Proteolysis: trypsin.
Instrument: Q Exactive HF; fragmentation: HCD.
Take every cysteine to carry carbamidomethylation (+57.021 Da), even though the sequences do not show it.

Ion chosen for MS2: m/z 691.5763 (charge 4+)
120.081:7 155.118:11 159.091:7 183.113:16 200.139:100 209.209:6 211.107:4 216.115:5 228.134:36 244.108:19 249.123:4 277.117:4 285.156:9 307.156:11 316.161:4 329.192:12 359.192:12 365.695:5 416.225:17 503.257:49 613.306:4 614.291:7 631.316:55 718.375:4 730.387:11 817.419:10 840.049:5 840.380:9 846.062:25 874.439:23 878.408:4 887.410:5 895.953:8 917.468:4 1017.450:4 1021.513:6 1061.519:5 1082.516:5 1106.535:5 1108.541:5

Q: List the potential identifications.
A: NLGWEDEEPKKEEASFGSVQSSGPR - 99%

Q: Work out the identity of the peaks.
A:
m/z 120.08: imm. F
m/z 159.09: imm. W
m/z 200.14: a_2
m/z 211.11: b_2-NH3
m/z 216.12: internal GW-CO
m/z 228.13: b_2
m/z 244.11: internal GW
m/z 285.16: b_3
m/z 307.16: y_6-H2O++
m/z 316.16: y_6++
m/z 329.19: y_3
m/z 365.70: y_7++
m/z 416.23: y_4
m/z 503.26: y_5
m/z 613.31: y_6-H2O
m/z 614.29: y_6-NH3
m/z 631.32: y_6
m/z 730.39: y_7
m/z 817.42: y_8
m/z 846.06: y_23+++
m/z 874.44: y_9
m/z 895.95: y_17++
m/z 1017.45: b_18++
m/z 1021.51: y_10
m/z 1082.52: y_20++
m/z 1108.54: y_11

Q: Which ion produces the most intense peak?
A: The ion at m/z 200.139 is a_2, corresponding to the first 2 residues (NL), charge 1+, minus CO.